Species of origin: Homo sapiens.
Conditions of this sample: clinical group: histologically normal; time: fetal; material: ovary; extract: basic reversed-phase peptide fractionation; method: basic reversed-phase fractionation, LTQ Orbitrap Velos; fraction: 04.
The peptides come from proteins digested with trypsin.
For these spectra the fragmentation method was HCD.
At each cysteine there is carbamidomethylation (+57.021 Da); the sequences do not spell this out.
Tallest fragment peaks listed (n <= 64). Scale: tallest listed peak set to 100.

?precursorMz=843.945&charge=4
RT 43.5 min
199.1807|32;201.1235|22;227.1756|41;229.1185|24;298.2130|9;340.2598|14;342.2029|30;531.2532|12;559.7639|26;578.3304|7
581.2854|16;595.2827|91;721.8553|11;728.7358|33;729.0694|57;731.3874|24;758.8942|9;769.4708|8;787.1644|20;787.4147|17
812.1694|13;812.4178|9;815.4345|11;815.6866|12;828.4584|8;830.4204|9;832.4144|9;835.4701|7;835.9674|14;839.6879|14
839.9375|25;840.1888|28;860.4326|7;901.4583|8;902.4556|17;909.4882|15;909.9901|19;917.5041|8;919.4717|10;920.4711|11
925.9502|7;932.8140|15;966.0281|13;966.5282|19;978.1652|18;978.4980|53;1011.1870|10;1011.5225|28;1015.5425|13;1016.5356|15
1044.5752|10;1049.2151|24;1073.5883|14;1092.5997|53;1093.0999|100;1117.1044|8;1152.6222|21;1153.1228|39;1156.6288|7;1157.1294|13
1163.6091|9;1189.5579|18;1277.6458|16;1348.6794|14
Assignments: [(909.4882, "y14++"), (966.0281, "y15++ +I"), (1092.5997, "y18++ +PGV"), (728.7358, "y18+++"), (1156.6288, "y20++ +GA"), (978.1652, "y24+++"), (1011.1870, "y25+++ +V"), (229.1185, "b2 +DL"), (342.2029, "b3 +L"), (578.3304, "b5 +VH"), (531.2532, "b8++ +WCH"), (559.7639, "b9++ +G"), (1189.5579, "b10 +A"), (595.2827, "b10++"), (721.8553, "b13++ +PGV"), (201.1235, "a2"), (839.6879, "p-NH3++++"), (729.0694, "y18+++ isotope"), (839.9375, "p-NH3++++ isotope"), (840.1888, "p-NH3++++ 2nd isotope"), (909.9901, "y14++ isotope"), (966.5282, "y15++ isotope"), (978.4980, "y24+++ isotope"), (1011.5225, "y25+++ isotope"), (1093.0999, "y18++ isotope"), (1157.1294, "y20++ isotope")]
Peptide matches:
1. DLLVHWCHGAPGVIYMLIQAYKVFREEK, 0.90
PTMs: only the fixed ones; Chemical formula: C157H238N40O39S2; Organism: Homo sapiens; Residues whose order the peaks leave open: D1-L2, W6-H8, P11-V13, Y15-K28